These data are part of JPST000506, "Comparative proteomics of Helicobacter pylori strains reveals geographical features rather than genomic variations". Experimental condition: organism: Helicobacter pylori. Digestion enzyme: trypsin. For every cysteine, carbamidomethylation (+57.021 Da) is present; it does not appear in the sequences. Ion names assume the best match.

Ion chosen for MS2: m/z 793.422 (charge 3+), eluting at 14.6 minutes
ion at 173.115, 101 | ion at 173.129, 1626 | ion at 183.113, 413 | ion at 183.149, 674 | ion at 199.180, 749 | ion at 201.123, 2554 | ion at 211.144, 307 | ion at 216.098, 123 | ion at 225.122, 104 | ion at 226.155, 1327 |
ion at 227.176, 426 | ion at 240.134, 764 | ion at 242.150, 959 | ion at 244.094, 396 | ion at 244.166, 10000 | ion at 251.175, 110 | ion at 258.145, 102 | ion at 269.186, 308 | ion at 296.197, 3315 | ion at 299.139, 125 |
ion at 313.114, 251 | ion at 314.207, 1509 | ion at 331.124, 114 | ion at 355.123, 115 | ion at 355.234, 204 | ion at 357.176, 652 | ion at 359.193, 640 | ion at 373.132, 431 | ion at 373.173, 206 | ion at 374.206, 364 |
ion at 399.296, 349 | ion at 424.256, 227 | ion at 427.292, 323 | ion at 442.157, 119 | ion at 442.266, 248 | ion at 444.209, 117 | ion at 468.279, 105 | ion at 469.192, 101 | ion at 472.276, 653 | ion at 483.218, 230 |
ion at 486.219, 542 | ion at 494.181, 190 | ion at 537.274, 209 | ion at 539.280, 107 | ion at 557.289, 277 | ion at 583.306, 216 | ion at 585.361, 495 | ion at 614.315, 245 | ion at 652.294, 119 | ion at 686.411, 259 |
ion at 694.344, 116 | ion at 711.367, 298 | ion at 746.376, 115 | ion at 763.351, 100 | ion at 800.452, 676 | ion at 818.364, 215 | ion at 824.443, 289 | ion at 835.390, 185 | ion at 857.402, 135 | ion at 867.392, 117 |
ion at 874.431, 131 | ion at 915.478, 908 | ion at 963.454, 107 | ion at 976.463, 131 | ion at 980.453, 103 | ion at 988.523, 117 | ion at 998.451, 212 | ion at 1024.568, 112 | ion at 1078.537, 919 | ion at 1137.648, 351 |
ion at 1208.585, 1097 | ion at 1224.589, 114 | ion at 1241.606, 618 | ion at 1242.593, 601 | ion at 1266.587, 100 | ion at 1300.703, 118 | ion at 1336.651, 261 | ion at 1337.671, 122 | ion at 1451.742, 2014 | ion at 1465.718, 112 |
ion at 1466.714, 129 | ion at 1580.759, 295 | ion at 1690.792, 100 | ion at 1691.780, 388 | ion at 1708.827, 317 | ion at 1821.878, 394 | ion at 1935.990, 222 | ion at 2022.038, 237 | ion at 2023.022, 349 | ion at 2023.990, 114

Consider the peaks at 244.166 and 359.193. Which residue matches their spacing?
Difference 115.027, in line with aspartate (D) (residue mass 115.027).

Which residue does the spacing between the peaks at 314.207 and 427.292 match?
The distance between the peaks is 113.085, which fits the residue mass of leucine or isoleucine (L/I), 113.084.

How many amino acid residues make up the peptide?
Number of residues: 20.

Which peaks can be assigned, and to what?
244.166 = y_2, 359.193 = y_3, 472.276 = y_4, 585.361 = y_5, 686.411 = y_6, 800.452 = y_7, 915.478 = y_8, 1078.537 = y_9, 1241.606 = y_10, 1451.742 = y_12, 201.123 = b_2, 314.207 = b_3, 427.292 = b_4, 1024.568 = b_9, 1137.648 = b_10, 226.155 = y_2-H2O, 1224.589 = y_10-NH3, 1337.671 = y_11-NH3, 183.113 = b_2-H2O, 296.197 = b_3-H2O, 173.129 = a_2, 399.296 = a_4, 183.149 = internal PI-CO, 199.180 = internal IL-CO, 211.144 = internal PI, 216.098 = internal NT, 227.176 = internal IL, 240.134 = internal EK-H2O, 242.150 = internal LQ, 244.094 = internal QD, 258.145 = internal EK, 313.114 = internal DNT-H2O, 331.124 = internal DNT, 355.123 = internal QDE-H2O, 355.234 = internal ILQ, 357.176 = internal LQD, 373.132 = internal QDE, 373.173 = internal DEK, 374.206 = internal PIY, 442.157 = internal YYD, 442.266 = internal SILQ, 444.209 = internal DNTI, 468.279 = internal EKPI, 486.219 = internal LQDE, 494.181 = internal YDNT, 537.274 = internal PIYY, 652.294 = internal PIYYD, 1242.593 = y_10 isotope

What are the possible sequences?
{"ISILQDEKPIYYDNTILDPK": 0.99}

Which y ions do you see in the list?
y2, y3, y4, y5, y6, y7, y8, y9, y10 and y12.

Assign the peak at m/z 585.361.
m/z 585.361 is due to y_5, that is, the last 5 residues (ILDPK), charge 1+.

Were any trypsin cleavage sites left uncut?
No missed sites.

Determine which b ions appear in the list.
b2, b3, b4, b9 and b10.